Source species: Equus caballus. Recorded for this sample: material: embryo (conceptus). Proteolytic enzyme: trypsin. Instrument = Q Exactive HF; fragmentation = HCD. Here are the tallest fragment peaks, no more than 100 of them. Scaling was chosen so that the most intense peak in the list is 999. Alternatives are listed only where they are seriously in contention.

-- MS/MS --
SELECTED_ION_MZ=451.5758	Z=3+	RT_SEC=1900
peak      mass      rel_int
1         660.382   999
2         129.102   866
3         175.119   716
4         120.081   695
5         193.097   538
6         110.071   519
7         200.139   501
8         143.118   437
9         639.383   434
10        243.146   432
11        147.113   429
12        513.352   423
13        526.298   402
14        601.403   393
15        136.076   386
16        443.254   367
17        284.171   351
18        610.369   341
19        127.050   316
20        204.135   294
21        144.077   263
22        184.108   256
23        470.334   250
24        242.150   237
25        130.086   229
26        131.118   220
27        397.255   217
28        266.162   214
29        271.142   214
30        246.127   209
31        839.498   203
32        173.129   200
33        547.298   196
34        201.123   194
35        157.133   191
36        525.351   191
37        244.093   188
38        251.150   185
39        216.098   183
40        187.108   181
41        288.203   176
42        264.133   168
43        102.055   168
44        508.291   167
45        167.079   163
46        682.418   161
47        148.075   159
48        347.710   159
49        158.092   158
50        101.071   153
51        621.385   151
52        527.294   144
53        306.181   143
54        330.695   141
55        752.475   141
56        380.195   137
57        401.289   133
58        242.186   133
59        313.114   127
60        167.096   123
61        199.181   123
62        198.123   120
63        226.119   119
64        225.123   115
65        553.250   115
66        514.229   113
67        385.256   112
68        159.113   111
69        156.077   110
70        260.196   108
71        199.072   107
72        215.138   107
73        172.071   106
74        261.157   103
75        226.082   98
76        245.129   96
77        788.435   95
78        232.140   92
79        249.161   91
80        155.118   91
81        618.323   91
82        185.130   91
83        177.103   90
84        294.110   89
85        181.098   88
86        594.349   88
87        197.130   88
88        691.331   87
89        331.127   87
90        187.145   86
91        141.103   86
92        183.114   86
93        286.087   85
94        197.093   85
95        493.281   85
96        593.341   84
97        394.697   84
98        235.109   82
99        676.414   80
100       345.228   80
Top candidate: (cam)-NVNESLLELHK [high]
Mods: carbamidomethylation on the N-terminus | Intensity explained: 27%
Fragment annotation:
147.113 y1+
284.171 y2+
397.255 y3+
526.298 y4+
639.383 y5+
839.498 y7+
172.071 b1+
271.142 b2+
514.229 b4+
129.102 y1-H2O+
130.086 y1-NH3+
266.162 y2-H2O+
508.291 y4-H2O+
144.077 a1+
243.146 a2+
313.114 int. NES-H2O
331.127 int. NES
380.195 int. ELH
102.055 E immonium
110.071 H immonium